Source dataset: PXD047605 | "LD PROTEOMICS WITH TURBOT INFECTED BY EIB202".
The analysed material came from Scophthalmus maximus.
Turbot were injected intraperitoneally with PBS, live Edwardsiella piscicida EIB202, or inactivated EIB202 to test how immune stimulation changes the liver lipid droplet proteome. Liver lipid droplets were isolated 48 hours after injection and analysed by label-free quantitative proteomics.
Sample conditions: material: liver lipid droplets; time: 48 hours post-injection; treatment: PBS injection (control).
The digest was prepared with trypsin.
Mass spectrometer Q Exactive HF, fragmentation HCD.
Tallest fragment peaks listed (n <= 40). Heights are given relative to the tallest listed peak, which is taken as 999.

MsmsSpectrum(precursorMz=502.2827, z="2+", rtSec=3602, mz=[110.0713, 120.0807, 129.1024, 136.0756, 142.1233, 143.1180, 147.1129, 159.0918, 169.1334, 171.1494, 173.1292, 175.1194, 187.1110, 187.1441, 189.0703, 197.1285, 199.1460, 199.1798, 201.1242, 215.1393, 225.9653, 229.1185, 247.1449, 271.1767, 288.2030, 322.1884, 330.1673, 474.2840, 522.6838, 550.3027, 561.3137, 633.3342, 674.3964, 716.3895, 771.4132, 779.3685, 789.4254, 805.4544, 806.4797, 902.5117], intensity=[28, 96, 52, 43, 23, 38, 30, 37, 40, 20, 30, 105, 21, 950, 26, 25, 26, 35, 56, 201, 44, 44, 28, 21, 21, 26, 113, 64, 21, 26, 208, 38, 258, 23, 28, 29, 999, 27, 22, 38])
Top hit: TLDLSWLR, probability 0.99
Chemical formula: C46H74N12O13 | Precursor mass error: +1.0 ppm
Labelled peaks: 159.0918 [imm(W)] | 173.1292 [internal LS-CO] | 175.1194 [y1] | 187.1441 [a2] | 197.1285 [b2-H2O] | 201.1242 [internal LS] | 215.1393 [b2] | 229.1185 [internal LD] | 271.1767 [y2-NH3] | 288.2030 [y2] | 330.1673 [b3] | 474.2840 [y3] | 561.3137 [y4] | 674.3964 [y5] | 771.4132 [y6-H2O] | 789.4254 [y6] | 902.5117 [y7]